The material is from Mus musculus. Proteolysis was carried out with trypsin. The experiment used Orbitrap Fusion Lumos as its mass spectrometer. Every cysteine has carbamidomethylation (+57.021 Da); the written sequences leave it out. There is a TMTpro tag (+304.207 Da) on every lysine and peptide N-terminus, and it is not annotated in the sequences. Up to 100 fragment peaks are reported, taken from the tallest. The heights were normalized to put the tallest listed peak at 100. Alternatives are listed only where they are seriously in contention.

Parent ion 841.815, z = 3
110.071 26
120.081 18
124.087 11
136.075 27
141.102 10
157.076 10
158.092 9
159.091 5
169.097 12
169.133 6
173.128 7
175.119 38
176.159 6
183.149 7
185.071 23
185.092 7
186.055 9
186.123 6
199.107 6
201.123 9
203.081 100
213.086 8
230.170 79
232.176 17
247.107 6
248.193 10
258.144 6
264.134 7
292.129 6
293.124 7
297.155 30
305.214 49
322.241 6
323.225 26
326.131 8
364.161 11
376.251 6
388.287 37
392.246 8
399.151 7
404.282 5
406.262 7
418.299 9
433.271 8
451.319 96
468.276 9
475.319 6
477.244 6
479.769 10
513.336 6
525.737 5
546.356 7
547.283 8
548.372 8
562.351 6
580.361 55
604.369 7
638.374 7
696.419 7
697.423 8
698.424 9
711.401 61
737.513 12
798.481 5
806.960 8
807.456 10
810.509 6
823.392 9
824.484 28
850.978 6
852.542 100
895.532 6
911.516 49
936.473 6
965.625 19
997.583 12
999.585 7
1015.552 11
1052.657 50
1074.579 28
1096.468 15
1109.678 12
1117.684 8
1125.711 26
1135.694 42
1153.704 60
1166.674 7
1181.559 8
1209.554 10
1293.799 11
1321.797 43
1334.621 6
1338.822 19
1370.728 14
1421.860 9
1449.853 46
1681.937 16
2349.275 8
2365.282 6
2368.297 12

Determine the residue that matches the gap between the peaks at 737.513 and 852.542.
The two peaks differ by 115.029; this matches aspartate (D), residue mass 115.027.

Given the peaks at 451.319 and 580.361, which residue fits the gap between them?
That is a gap of 129.042, so it matches glutamate (E) (residue mass 129.043).

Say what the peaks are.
{"y1 +K": 451.32, "y2 +E": 580.36, "y3 +M": 711.40, "y4 +L": 824.48, "y5 +S": 911.52, "y6 +Y": 1074.58, "y9 +PAQ": 1370.73, "b1 +K": 737.51, "b2 +D": 852.54, "b3 +L": 965.63, "b4 +S": 1052.66, "b5 +T": 1153.70, "b7 +PA": 1321.80, "b8 +Q": 1449.85, "b9^2 +Y": 806.96, "y2-H2O": 562.35, "y4-NH3": 807.46, "b5-H2O": 1135.69, "b10-H2O": 1681.94, "a5": 1125.71, "a7": 1293.80, "a8": 1421.86, "int(PA-CO)": 141.10, "int(PA)": 169.10, "int(LS-CO)": 173.13, "int(TP)": 199.11, "int(LS)": 201.12, "int(QY-CO)": 264.13, "int(QY)": 292.13, "int(PAQ)": 297.16, "immonium Y": 136.08, "cleaved tag": 305.21}

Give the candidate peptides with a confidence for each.
KDLSTPAQYSLMEK, probability 99%